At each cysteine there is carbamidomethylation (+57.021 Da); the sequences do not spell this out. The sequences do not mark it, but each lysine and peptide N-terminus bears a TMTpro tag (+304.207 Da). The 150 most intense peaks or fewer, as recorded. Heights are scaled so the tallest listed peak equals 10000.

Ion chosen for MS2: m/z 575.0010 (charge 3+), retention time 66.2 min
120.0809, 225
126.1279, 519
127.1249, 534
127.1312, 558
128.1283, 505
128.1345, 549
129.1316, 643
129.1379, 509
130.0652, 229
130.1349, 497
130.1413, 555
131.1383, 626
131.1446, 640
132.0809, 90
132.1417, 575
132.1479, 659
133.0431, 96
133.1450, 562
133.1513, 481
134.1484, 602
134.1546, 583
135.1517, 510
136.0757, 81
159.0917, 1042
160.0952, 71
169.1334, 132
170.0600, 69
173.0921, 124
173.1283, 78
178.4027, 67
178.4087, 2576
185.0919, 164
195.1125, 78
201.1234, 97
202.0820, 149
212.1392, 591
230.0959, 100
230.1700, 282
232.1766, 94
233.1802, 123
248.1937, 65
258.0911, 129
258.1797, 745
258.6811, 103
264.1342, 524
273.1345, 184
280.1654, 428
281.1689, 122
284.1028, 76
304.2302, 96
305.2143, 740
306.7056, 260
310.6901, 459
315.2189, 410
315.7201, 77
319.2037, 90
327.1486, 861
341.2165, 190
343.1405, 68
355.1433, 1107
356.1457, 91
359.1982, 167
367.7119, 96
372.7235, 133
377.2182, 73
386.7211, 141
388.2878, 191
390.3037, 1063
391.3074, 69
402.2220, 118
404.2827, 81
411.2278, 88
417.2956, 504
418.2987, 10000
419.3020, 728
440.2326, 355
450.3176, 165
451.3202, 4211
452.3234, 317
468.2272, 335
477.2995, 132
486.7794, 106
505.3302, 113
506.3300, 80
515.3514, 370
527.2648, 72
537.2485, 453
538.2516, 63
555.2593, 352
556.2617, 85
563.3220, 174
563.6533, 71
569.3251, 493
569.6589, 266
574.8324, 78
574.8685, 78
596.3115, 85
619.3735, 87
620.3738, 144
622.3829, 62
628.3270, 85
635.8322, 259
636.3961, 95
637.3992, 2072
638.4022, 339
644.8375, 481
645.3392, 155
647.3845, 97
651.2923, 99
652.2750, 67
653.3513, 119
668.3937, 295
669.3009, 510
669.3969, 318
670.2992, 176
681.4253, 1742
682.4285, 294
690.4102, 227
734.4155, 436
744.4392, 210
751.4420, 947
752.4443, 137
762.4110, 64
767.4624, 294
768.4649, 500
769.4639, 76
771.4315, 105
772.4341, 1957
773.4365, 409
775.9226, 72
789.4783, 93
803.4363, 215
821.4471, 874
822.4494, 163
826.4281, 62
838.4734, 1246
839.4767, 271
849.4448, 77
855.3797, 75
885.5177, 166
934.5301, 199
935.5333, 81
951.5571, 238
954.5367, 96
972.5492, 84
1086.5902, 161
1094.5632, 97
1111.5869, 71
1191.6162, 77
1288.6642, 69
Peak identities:
418.30 b1
451.32 y1
637.40 y2
772.43 b4
838.47 y4
355.14 internal-PPC
390.30 a1
159.09 imm. W
751.44 y3
821.45 y4-NH3
305.21 intact tag
419.30 b1 13C
132.15 tag reporter
129.13 tag reporter
131.14 tag reporter
131.14 tag reporter
134.15 tag reporter
134.15 tag reporter
132.14 tag reporter
133.15 tag reporter
127.13 tag reporter
130.14 tag reporter
128.13 tag reporter
127.12 tag reporter
126.13 tag reporter
135.15 tag reporter
669.30 internal-PPCISN
129.14 tag reporter
128.13 tag reporter
130.13 tag reporter
569.33 prec-NH3 3+
644.84 y8-NH3 2+
133.15 tag reporter
310.69 y2-NH3 2+
734.42 y3-NH3
773.44 b4 13C
515.35 b2
555.26 internal-PPCIS
638.40 y2 13C
468.23 internal-PPCI
452.32 y1 13C
839.48 y4 13C
569.66 prec-NH3 3+ 13C
951.56 y5
744.44 a4
934.53 y5-NH3
670.30 internal-PPCISN 13C
885.52 b5
822.45 y4-NH3 13C
1086.59 b7
645.34 y8-NH3 2+ 13C
202.08 internal-SN
620.37 y2-NH3
752.44 y3 13C
258.09 internal-PC
653.35 y8 2+
230.10 internal-PC-CO
201.12 internal-IS
1094.56 y6-NH3
367.71 y3-NH3 2+
954.54 b6-H2O
133.04 imm. C(cam)
356.15 internal-PPC 13C
319.20 y2 2+
411.23 y4-NH3 2+
596.31 y7-NH3 2+
556.26 internal-PPCIS 13C
972.55 b6
935.53 y5-NH3 13C
195.11 internal-PP
173.13 internal-IS-CO
1191.62 y7-NH3
1111.59 y6
160.10 imm. W 13C
1288.66 y8-NH3
391.31 a1 13C
Putative peptide: IPPCISNWK
Certainty: 0.99
Mods: only the fixed ones
Calculated mass: 1721.9784 Da
Matched intensity: 72%
Cleavages seen: 8 of 8
Protein match: SNW domain-containing protein 1 (SNW1, Q13573)
Species: Homo sapiens
Stretches of unproven order: none

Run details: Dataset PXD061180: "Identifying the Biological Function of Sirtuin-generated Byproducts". The sample was taken from Homo sapiens. Sample details: strain: HCT116; material: cell lysate; extract: soluble fraction after 48-58 °C heat gradient; multiplexed treatments: water control, O-acetyl-ADP-ribose, ADP-ribose, nicotinamide, NAD, AMP (1 mM each). Proteins were digested with trypsin. Acquired on Orbitrap Fusion Lumos with HCD.